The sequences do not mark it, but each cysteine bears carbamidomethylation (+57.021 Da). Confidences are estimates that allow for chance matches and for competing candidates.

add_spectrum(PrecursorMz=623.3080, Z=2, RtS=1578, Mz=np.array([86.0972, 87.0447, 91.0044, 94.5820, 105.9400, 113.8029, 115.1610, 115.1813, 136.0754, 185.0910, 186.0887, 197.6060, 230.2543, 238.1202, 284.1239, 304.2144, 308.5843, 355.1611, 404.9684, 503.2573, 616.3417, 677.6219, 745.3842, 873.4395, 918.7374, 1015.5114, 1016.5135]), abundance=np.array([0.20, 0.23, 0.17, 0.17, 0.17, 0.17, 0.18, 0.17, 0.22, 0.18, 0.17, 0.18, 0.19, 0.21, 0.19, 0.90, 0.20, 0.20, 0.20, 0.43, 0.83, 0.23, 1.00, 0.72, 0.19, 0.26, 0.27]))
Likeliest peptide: ETAAQEIEAQR
Confidence: 99%
Could also be: n/a
Mods: none
Formula: C50H84N16O21
Calculated monoisotopic mass: 1244.5997 Da
Precursor error: +1.4 ppm
Matched intensity: 50%
Bonds covered: 5 of 10
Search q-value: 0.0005
Species: Synechocystis sp.
Measured neutral mass: 1244.601 Da
Stretches of unproven order: E1-T2, E8-R11
Assigned peaks:
- y6, 745.3842
- y5, 616.3417
- y7, 873.4395
- y4, 503.2573
- y9 isotope, 1016.5135
- y9, 1015.5114
- L/I immonium, 86.0972
- b4-H2O, 355.1611
- b3-H2O, 284.1239

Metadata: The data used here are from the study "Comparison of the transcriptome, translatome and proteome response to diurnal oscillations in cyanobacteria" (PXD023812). Species: Synechocystis sp. PCC 6803 substr. GT-I. Conditions of this sample: strain: PCC 6803 substrain GT-I; material: cells; medium: BG-11; setting: turbidostat photobioreactor, artificial day-night light regime, 7% CO2. Protease used: trypsin. Spectra were recorded on Q Exactive HF using HCD fragmentation.